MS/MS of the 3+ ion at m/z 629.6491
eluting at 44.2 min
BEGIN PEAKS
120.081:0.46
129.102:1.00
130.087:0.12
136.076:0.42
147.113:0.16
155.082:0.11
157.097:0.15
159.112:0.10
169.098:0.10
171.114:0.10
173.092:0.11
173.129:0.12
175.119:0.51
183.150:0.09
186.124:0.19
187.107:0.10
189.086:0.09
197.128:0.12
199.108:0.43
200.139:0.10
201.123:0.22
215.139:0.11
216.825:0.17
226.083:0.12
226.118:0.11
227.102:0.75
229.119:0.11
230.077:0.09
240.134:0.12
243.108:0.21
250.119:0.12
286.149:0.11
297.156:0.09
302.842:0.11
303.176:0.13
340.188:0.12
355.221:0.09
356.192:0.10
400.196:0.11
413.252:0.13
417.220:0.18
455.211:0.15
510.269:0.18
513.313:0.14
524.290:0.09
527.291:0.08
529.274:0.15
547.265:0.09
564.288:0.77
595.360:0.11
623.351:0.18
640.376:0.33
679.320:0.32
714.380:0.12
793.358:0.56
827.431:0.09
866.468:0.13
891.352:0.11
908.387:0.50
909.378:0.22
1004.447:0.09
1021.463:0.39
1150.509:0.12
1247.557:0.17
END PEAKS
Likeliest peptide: VGKQNLPELDNDFNQR, 99%
Elemental formula: C80H127N25O28 | Calculated mass: 1885.9282 Da | Precursor mass error: -1.5 ppm | Intensity explained: 71% | Bonds covered: 13 of 15 | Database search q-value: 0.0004 | Measured neutral mass: 1885.925 Da | Residues the ladder does not order: V1-G2, K3-Q4
What each peak is:
immonium F 120.081
a2 129.102
b2 157.097
y1 175.119
int. GK 186.124
int. PE-28 199.108
int. LD-28 201.123
int. PE 227.102
int. LD 229.119
int. DN 230.077
int. QN 243.108
y2-17 286.149
y2 303.176
int. LPE 340.188
int. QNL 356.192
y3-17 400.196
b4 413.252
y3 417.220
int. PELD 455.211
b5-17 510.269
b5 527.291
y4-17 547.265
y4 564.288
b6-17 623.351
b6 640.376
y5 679.320
y6 793.358
b8 866.468
y7-17 891.352
y7 908.387
y8-17 1004.447
y8 1021.463
y9 1150.509
y10 1247.557

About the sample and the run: Sample conditions: material: conidial surface peptides (trypsin shaving); medium: potato dextrose agar. The proteins had been digested by trypsin. Measurements were performed with Q Exactive HF as the instrument.